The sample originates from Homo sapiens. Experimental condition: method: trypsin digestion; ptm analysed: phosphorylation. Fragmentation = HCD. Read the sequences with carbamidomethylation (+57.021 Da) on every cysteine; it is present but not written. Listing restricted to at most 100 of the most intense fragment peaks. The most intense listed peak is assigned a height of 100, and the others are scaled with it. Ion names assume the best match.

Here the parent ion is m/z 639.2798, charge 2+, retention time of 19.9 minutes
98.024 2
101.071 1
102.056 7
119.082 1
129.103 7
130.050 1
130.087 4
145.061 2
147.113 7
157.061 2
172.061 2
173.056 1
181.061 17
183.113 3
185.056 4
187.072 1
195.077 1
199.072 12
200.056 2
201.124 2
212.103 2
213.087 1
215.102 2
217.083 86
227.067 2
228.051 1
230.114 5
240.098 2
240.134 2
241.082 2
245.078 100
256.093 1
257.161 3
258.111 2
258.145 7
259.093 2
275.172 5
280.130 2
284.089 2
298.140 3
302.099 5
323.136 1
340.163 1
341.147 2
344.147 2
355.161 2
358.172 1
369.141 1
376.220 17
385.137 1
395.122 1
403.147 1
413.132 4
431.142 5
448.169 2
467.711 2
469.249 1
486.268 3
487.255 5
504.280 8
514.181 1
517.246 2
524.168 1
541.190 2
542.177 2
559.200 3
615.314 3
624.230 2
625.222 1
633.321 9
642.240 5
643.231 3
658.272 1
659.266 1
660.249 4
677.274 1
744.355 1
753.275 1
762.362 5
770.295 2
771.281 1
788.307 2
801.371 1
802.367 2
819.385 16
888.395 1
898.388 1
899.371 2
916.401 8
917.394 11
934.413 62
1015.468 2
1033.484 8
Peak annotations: 101.071 -> immonium Q; 102.056 -> immonium E; 129.103 -> y1-H2O; 130.087 -> y1-NH3; 145.061 -> int. DG-CO; 147.113 -> y1; 173.056 -> int. DG; 187.072 -> int. GE; 212.103 -> int. QT-H2O; 215.102 -> int. VD; 217.083 -> a2; 227.067 -> b2-H2O; 230.114 -> int. QT; 240.098 -> int. EQ-H2O; 241.082 -> int. EE-H2O; 245.078 -> b2; 257.161 -> y2-H2O; 258.111 -> int. EQ; 258.145 -> y2-NH3; 259.093 -> int. EE; 275.172 -> y2; 284.089 -> int. DGE-H2O; 302.099 -> int. DGE; 340.163 -> int. QTQ-H2O; 344.147 -> b3; 358.172 -> int. QTQ; 376.220 -> y3; 431.142 -> int. DGEE; 467.711 -> y8^2; 486.268 -> y4-H2O; 487.255 -> y4-NH3; 504.280 -> y4; 517.246 -> y9^2; 615.314 -> y5-H2O; 633.321 -> y5; 744.355 -> y6-H2O; 762.362 -> y6; 801.371 -> y7-H2O; 802.367 -> y7-NH3; 819.385 -> y7; 916.401 -> y8-H2O; 917.394 -> y8-NH3; 934.413 -> y8; 1015.468 -> y9-H2O; 1033.484 -> y9
Hits: {"DEVDGEEQTQK": 0.99}
Mods: none
Molecular formula: C50H80N14O25
Matched intensity: 79%
Bonds covered: 9 of 10
From protein: Craniofacial development protein 1 (CFDP1, Q9UEE9)
Location: 37-47
Protein's organism: Homo sapiens
Neutral mass: 1276.545 Da
Residues whose order the peaks leave open: D1-E2